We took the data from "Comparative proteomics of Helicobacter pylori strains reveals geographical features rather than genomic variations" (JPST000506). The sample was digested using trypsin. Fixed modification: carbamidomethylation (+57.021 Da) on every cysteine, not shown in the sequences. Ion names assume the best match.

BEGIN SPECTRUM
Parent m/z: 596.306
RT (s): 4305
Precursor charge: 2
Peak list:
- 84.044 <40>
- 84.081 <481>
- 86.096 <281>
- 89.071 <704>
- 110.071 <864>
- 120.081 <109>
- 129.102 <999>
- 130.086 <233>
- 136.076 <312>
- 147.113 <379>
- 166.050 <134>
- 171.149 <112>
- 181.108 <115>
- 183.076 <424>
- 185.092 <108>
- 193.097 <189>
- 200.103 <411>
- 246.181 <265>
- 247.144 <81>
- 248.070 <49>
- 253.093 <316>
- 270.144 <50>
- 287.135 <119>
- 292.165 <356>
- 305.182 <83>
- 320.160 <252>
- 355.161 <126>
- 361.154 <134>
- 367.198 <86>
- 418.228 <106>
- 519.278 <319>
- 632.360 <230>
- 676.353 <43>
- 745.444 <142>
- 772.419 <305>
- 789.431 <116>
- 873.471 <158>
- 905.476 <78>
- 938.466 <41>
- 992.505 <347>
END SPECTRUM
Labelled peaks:
y1 +K	147.113
y2 +V	246.181
y4 +GD	418.228
y5 +T	519.278
y6 +I	632.360
y7 +L	745.444
y8 +C	905.476
y9 +S	992.505
b2 +AQ	200.103
b3 +S	287.135
y1-H2O	129.102
y1-NH3	130.086
b2-NH3	183.076
int. SCL	361.154
Imm-Q-NH3	84.044
Imm-K-NH3	84.081
Imm-L/I	86.096
Best candidate: AQSCLITGDVK - 0.99
Formula: C49H86N14O18S
Intensity explained: 51%
Bond coverage: 8 of 10
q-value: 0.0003
Organism: Helicobacter pylori
Order not shown by the fragments: A1-Q2, G8-D9